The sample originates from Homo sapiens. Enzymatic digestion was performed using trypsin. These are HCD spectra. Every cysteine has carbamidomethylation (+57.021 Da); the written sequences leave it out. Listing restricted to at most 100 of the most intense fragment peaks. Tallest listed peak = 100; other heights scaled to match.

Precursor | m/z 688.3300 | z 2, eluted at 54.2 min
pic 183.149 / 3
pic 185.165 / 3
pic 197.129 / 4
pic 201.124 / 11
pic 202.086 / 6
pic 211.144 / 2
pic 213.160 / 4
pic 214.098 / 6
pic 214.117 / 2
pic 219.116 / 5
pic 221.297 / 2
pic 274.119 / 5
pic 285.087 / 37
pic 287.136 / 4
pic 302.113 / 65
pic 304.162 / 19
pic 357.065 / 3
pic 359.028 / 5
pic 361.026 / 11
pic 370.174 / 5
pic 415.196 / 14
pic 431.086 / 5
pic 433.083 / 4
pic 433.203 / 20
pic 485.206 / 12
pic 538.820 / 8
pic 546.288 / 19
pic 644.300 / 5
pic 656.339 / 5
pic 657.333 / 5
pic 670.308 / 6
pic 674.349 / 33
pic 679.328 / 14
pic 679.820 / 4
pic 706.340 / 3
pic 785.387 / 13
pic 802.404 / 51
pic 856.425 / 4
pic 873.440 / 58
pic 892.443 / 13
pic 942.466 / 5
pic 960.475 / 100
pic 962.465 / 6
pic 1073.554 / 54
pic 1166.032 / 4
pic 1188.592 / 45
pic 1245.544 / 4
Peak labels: 304.162 = y2 +ER, 433.203 = y3 +E, 546.288 = y4 +I, 674.349 = y5 +Q, 802.404 = y6 +Q, 873.440 = y7 +A, 960.475 = y8 +S, 1073.554 = y9 +L, 1188.592 = y10 +D, 302.113 = b2 +WD, 415.196 = b3 +L, 942.466 = b8, 287.136 = y2-NH3, 656.339 = y5-H2O, 274.119 = a2, 679.328 = precursor-NH3²⁺, 201.124 = internal-LS
Peptide: WDLSAQQIEER isolated at M+1
Assignment confidence: 90%
Mods: none
Monoisotopic mass: 1373.6575 Da
Matched intensity: 73%
Bond coverage: 9 of 10
Protein: Thimet oligopeptidase (THOP1, P52888)
Organism: Homo sapiens
Order taken from the database: E10-R11